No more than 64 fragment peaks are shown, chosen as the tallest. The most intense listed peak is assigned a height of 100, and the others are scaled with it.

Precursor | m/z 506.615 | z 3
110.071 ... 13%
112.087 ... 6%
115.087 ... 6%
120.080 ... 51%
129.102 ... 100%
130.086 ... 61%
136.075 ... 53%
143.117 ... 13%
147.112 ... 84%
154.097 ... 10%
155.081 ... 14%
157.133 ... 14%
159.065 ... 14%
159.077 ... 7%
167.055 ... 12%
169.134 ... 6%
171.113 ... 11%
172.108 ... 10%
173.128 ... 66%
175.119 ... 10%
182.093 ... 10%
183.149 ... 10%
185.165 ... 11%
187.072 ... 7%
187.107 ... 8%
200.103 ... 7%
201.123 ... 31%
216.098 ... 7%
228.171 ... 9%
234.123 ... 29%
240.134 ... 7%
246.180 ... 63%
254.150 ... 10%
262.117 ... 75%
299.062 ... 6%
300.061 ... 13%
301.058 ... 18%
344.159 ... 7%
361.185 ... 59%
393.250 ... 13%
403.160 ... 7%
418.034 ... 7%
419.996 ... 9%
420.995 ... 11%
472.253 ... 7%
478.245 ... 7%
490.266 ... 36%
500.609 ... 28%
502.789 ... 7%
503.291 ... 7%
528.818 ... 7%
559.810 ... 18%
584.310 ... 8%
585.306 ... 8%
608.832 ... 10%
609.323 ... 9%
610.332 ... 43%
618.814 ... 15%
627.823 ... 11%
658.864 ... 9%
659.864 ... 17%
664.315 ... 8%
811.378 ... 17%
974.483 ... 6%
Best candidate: QAVTNVDRTISSVK
Confidence: weak, 55%
Alternative assignments: QAVTNVDRTLSSVK [very weak, 30%]
The sequence fits with Ile and with Leu.
Measured neutral mass: 1516.823 Da
Ion assignments (top candidate): 112.087 [Imm-R-NH3] | 129.102 [y1-H2O] | 130.086 [y1-NH3] | 147.112 [y1] | 172.108 [a2] | 182.093 [b2-H2O] | 200.103 [b2] | 228.171 [y2-H2O] | 246.180 [y2] | 472.253 [int(VDRT)] | 500.609 [parent-H2O+++] | 502.789 [y9++] | 503.291 [y9++ iso1] | 559.810 [y10++] | 584.310 [b11-H2O++] | 610.332 [y11++] | 627.823 [b12-H2O++] | 659.864 [y12++]

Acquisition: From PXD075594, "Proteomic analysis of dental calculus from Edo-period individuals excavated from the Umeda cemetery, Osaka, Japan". Conditions of this sample: organism: Homo sapiens; material: dental calculus (archaeological). The protein sample was treated with trypsin for digestion. Acquisition: HCD on Q Exactive Plus.